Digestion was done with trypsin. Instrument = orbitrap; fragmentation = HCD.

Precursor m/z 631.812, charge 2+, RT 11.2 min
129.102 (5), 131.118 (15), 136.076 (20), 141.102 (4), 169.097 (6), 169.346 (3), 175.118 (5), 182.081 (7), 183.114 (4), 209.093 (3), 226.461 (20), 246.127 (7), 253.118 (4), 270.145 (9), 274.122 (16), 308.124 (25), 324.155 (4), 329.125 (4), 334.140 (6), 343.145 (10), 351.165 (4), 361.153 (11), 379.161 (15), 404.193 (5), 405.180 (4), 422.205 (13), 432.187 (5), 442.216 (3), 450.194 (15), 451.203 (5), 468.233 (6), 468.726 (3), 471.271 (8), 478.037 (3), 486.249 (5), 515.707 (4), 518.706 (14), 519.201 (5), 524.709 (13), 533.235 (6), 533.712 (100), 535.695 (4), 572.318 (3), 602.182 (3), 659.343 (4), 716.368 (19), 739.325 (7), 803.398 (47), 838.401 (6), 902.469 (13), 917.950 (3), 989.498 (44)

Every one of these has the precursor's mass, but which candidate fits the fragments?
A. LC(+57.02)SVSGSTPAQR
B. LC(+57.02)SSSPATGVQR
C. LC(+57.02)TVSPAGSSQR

A

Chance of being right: 0.99
Fragment annotation:
803.40 y8
989.50 y10
716.37 y7
274.12 b2
902.47 y9
361.15 b3
343.15 b3-H2O
270.15 int. TPA
471.27 y4
246.13 a2
175.12 y1
486.25 y10-H2O++
659.34 y6
442.22 b4-H2O
572.32 y5